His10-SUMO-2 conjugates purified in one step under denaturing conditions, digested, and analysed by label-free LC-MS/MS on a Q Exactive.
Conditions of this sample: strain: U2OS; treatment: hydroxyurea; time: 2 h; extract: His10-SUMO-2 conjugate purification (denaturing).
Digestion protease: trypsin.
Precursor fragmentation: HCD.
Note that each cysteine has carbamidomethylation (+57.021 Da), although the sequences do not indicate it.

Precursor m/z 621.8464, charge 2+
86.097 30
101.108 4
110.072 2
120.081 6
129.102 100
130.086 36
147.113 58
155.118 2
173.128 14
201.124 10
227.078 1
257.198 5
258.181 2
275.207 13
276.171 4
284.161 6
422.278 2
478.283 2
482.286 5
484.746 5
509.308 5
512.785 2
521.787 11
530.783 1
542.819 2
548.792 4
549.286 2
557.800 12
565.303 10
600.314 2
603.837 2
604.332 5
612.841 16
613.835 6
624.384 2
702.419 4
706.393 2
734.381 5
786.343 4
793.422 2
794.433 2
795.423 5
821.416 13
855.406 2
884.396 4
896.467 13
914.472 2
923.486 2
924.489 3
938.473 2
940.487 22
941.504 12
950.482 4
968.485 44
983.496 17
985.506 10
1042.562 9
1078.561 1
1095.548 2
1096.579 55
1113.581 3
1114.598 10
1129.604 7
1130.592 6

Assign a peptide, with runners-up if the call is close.
LSTFRESFKK (0.99)

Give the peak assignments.
mz,ion
86.097,imm. L/I
101.108,imm. K
120.081,imm. F
129.102,y1-H2O
130.086,y1-NH3
147.113,y1
173.128,a2
201.124,b2
257.198,y2-H2O
258.181,y2-NH3
275.207,y2
276.171,internal FK
284.161,b3-H2O
422.278,y3
484.746,b8++
509.308,y4
512.785,y8-H2O++
521.787,y8++
548.792,b9++
565.303,y9++
612.841,prec-H2O++
706.393,a6
734.381,b6
793.422,a7
821.416,b7
924.489,y7-NH3
940.487,a8
950.482,b8-H2O
968.485,b8
1042.562,y8
1078.561,b9-H2O
1096.579,b9
1129.604,y9

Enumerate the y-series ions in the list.
y1, y2, y3, y4, y8 and y9.

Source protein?
Nuclear autoantigen Sp-100 (SP100, P23497), residues 388 to 397.

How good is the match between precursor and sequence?
Expected m/z 621.8457; deviation +1.1 ppm.